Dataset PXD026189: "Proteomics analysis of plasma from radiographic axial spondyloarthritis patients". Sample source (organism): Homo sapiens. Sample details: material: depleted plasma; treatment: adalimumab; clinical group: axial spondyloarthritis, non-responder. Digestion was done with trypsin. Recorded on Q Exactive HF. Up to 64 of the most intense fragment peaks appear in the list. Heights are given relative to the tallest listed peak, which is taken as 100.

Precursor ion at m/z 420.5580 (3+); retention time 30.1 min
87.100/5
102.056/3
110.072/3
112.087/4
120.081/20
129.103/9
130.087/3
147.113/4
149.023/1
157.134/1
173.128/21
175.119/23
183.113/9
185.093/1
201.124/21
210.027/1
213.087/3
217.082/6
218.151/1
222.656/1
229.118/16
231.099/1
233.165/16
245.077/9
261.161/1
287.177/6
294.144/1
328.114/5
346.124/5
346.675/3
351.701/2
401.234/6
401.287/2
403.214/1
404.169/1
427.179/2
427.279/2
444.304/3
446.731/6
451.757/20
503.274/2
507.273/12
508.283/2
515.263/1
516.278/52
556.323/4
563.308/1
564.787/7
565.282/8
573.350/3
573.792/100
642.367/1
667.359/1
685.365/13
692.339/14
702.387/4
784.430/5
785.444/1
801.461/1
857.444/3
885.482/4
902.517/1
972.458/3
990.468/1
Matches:
#1 IDQ[Deamidated]TVEELRR (99%)
Mods: deamidation on Q3 | Molecular formula: C52H90N16O20 | Intensity explained: 71% | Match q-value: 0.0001 | Protein match: Apolipoprotein A-IV (APOA4, P06727) | Residues: 212-221 | Measured neutral mass: 1258.652 Da
Peak identities:
mz,ion
175.119,y1 +R
444.304,y3 +LR
222.656,y3++
573.350,y4 +E
287.177,y4++
702.387,y5 +E
351.701,y5++
801.461,y6 +V
401.234,y6++
451.757,y7++ +T
516.278,y8++ +Q[Deamidated]
573.792,y9++ +D
229.118,b2 +ID
427.279,y3-NH3
556.323,y4-NH3
685.365,y5-NH3
784.430,y6-NH3
885.482,y7-NH3
507.273,y8-H2O++
564.787,y9-H2O++
565.282,y9-NH3++
201.124,a2
213.087,int(Q[Deamidated]T-H2O)
217.082,int(DQ[Deamidated]-CO)
231.099,int(Q[Deamidated]T)
245.077,int(DQ[Deamidated])
328.114,int(DQ[Deamidated]T-H2O)
346.124,int(DQ[Deamidated]T)
102.056,immonium E
112.087,immonium R-NH3